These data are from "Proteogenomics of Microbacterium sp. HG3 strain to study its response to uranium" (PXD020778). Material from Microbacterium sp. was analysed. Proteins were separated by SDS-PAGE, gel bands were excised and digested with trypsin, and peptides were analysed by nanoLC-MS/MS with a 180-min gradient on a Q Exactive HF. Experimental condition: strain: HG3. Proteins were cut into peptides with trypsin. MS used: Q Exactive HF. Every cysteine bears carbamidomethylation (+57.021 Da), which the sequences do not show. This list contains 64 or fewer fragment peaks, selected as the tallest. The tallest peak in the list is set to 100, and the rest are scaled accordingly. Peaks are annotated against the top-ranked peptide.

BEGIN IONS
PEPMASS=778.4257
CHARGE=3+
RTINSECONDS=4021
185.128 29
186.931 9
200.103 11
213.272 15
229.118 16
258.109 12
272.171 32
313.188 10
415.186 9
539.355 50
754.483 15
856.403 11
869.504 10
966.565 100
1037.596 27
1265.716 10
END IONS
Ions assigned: 539.355 (y5+), 754.483 (y7+), 869.504 (y8+), 966.565 (y9+), 1037.596 (y10+), 1265.716 (y12+), 185.128 (b2+), 313.188 (b3+), 856.403 (b8+), 200.103 (int AQ), 229.118 (int DL), 258.109 (int QE)
Match: LAQEADLDLVEVAPN(+0.98)SKPPVVK - high, 90%
Molecular formula: C104H173N25O35
Calculated mass: 2332.2526 Da
Intensity explained: 82%
Protein: Translation initiation factor IF-3 (infC, A0AAD3X251)
Residues: 36-57
Neutral mass: 2332.255 Da
Residues whose order the peaks leave open: L1-A2, E4-D8, L9-V10, E11-V12, S16-K17, P18-K22